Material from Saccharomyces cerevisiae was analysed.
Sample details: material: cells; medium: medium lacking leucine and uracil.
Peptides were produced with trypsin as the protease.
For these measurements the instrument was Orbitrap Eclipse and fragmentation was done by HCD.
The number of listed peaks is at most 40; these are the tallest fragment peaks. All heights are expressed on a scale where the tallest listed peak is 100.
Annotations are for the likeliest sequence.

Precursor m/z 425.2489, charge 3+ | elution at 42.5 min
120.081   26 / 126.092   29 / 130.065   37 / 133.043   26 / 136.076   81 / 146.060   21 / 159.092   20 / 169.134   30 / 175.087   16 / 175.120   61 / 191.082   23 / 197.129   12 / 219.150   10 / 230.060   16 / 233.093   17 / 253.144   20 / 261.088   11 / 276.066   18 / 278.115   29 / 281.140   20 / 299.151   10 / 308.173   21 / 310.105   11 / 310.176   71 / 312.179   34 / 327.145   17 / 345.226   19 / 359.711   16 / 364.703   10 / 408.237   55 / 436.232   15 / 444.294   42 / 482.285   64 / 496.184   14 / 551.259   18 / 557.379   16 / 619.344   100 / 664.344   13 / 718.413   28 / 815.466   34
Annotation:
mz,ion
175.120,y1+ +R
345.226,y2+ +K[Acetyl]
444.294,y3+ +V
557.379,y4+ +I
219.150,a2+
120.081,imm. F
126.092,imm. K(ac)-NH3
Matches:
#1 FVNK[Acetyl]GEIVK[Acetyl]R (less likely)
Observed mass: 1272.725 Da